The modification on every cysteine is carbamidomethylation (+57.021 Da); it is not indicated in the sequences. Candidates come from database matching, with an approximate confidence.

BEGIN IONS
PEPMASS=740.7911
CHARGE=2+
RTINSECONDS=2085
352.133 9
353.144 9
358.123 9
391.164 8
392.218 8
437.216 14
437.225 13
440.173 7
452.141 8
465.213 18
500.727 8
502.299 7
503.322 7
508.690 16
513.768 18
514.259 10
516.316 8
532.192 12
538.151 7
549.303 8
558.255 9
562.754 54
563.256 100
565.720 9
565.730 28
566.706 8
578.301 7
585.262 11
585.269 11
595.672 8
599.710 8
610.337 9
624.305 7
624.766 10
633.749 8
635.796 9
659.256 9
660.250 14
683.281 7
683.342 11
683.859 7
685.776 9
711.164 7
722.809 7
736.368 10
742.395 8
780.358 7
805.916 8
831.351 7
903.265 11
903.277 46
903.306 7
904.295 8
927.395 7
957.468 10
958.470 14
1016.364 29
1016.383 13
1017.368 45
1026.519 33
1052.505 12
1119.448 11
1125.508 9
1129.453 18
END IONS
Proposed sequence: YGMLLY[Phospho]QNY[Phospho]R
Est. probability: 0.99
Other contenders: none close
Calculated mass: 1479.5659 Da; Bonds covered: 6 of 9; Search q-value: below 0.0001; Source protein: Growth factor receptor-bound protein 10 (GRB10, Q13322); Position in protein: 399-408; Taxon: Homo sapiens; Measured neutral mass: 1479.568 Da
Peak assignments:
m/z 352.133: b3
m/z 437.225: a4
m/z 452.141: y5 2+
m/z 465.213: b4
m/z 508.690: y6 2+
m/z 532.192: y3
m/z 578.301: b5
m/z 659.256: y9 2+
m/z 660.250: y4
m/z 903.277: y5
m/z 1016.364: y6
m/z 1129.453: y7

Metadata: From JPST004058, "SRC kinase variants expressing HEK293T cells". The biological material was derived from Homo sapiens. Sample conditions: strain: HEK293T; material: cell lysate; extract: TiO2 phosphopeptide enrichment. Digestion was done with trypsin.